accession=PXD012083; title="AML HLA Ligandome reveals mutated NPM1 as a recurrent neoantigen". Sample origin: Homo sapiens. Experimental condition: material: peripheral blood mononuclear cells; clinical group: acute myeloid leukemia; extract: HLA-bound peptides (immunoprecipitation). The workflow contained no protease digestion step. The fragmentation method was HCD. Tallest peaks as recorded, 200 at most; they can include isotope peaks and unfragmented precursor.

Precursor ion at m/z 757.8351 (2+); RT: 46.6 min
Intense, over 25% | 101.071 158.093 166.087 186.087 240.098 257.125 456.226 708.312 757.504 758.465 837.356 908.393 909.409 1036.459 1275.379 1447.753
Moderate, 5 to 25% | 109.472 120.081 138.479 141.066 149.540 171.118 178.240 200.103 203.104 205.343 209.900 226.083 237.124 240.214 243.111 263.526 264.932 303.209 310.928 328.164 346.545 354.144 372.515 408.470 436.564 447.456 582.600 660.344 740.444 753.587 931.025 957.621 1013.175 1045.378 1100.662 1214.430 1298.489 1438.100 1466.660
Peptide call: ANAAQHDEAQQNAF
Estimated confidence: 0.99
Mods: none
Share of listed intensity explained: 44%
Backbone bonds with an ion: 10 of 13
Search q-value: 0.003
Protein match: Immunoglobulin G-binding protein A (spa, P38507)
Position in protein: 34-47
Species: Staphylococcus aureus
Residues the ladder does not order: A1-N2, H6-D7, Q11-N12
Assignments:
166.087,y1
237.124,y2
186.087,b2
257.125,b3
328.164,b4
456.226,b5
708.312,b7
837.356,b8
908.393,b9
1036.459,b10
240.098,b3-NH3
158.093,a2
200.103,int(AQ)
243.111,int(QN)
101.071,imm Q
120.081,imm F